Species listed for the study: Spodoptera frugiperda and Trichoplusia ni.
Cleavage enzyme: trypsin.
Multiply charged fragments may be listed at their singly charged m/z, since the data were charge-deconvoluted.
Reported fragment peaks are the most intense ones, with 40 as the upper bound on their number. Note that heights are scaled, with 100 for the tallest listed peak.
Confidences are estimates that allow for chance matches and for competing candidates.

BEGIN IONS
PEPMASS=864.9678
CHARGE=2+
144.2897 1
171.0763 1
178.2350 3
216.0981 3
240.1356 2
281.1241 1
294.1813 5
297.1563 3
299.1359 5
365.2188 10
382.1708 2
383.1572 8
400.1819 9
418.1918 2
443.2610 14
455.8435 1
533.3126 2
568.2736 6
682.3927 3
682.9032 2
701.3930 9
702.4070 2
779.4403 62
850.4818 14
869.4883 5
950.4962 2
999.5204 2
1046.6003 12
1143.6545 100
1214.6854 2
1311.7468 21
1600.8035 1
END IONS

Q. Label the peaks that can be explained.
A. 443.26 = y4, 682.39 = y7, 779.44 = y8, 850.48 = y9, 1046.60 = y11, 1143.65 = y12, 1214.69 = y13, 1311.75 = y14, 216.10 = b2, 418.19 = b4, 950.50 = b10, 299.14 = b3-H2O, 400.18 = b4-H2O, 568.27 = b6-H2O, 240.14 = int PAA, 294.18 = int PPV, 297.16 = int PAQ, 365.22 = int APPV, 533.31 = int PAPPVA

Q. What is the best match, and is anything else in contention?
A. QSTTPAPPVAPPAAPAQK (prob. 99%)

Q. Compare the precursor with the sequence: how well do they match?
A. The calculated m/z comes out at 864.9676, for an error of +0.2 ppm.

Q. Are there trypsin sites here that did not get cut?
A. None were missed.

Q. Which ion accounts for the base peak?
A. The peak at m/z 1143.6545 is y12: the last 12 residues (PPVAPPAAPAQK), charge 1+.